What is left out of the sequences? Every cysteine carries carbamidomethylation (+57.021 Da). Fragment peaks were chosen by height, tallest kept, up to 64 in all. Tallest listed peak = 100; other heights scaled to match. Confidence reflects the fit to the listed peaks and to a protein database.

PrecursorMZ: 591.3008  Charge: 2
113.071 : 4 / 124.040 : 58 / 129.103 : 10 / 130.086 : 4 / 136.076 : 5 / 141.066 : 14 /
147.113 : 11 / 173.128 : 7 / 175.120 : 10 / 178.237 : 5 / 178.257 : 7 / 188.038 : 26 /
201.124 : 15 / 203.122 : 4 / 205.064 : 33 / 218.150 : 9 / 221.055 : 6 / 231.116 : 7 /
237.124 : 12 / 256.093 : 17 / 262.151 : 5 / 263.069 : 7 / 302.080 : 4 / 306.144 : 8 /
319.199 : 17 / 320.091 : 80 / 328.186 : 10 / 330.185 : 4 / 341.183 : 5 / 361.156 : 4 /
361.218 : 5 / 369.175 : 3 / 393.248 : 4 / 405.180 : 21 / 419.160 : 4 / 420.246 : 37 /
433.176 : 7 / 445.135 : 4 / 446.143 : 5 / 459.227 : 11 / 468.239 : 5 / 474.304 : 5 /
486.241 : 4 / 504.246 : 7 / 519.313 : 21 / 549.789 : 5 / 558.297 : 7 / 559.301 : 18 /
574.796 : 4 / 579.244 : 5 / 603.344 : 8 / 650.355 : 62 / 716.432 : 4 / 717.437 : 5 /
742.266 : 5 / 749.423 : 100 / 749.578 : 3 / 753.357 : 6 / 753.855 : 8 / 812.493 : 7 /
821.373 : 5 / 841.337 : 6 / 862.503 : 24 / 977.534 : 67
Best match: GM[+15.9949]DIVMVTTAK
Estimated confidence: 0.99
PTMs: oxidation on M2 | Chemical formula: C49H88N12O17S2 | Precursor error: +3.3 ppm | Share of listed intensity explained: 69% | Cleavages seen: 9 of 10 | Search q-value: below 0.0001 | Order taken from the database: G1-M2
Ion assignments:
113.071 : 4 <none> / 124.040 : 58 <none> / 129.103 : 10 <y1-H2O> / 130.086 : 4 <y1-NH3> / 136.076 : 5 <none> / 141.066 : 14 <b2-CH4SO> /
147.113 : 11 <y1> / 173.128 : 7 <none> / 175.120 : 10 <none> / 178.237 : 5 <none> / 178.257 : 7 <none> / 188.038 : 26 <none> /
201.124 : 15 <y2-NH3> / 203.122 : 4 <int VM-CO> / 205.064 : 33 <b2> / 218.150 : 9 <y2> / 221.055 : 6 <none> / 231.116 : 7 <int VM> /
237.124 : 12 <none> / 256.093 : 17 <b3-CH4SO> / 262.151 : 5 <none> / 263.069 : 7 <int M[+15.9949]D> / 302.080 : 4 <b3-H2O> / 306.144 : 8 <none> /
319.199 : 17 <y3> / 320.091 : 80 <b3> / 328.186 : 10 <int DIV> / 330.185 : 4 <int VMV> / 341.183 : 5 <none> / 361.156 : 4 <none> /
361.218 : 5 <none> / 369.175 : 3 <b4-CH4SO> / 393.248 : 4 <none> / 405.180 : 21 <a4> / 419.160 : 4 <none> / 420.246 : 37 <y4> /
433.176 : 7 <b4> / 445.135 : 4 <none> / 446.143 : 5 <none> / 459.227 : 11 <int DIVM> / 468.239 : 5 <none> / 474.304 : 5 <none> /
486.241 : 4 <none> / 504.246 : 7 <none> / 519.313 : 21 <y5> / 549.789 : 5 <none> / 558.297 : 7 <none> / 559.301 : 18 <prec-CH4SO++> /
574.796 : 4 <none> / 579.244 : 5 <none> / 603.344 : 8 <none> / 650.355 : 62 <y6> / 716.432 : 4 <none> / 717.437 : 5 <none> /
742.266 : 5 <none> / 749.423 : 100 <y7> / 749.578 : 3 <none> / 753.357 : 6 <none> / 753.855 : 8 <none> / 812.493 : 7 <none> /
821.373 : 5 <none> / 841.337 : 6 <none> / 862.503 : 24 <y8> / 977.534 : 67 <y9>
Probable co-eluting peptide: EGEM[+15.9949]IEIVSR [z=2] - y1 175.120, y2 262.151, y3 361.218, y4 474.304, y5 603.344, y6 716.432

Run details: This sample is of Moorella thermoacetica ATCC 39073 origin. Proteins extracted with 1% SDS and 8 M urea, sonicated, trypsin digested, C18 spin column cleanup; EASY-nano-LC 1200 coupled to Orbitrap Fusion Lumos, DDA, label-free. Conditions of this sample: strain: ATCC 39073. The peptides result from digestion with trypsin. Measured on Orbitrap Fusion Lumos (HCD).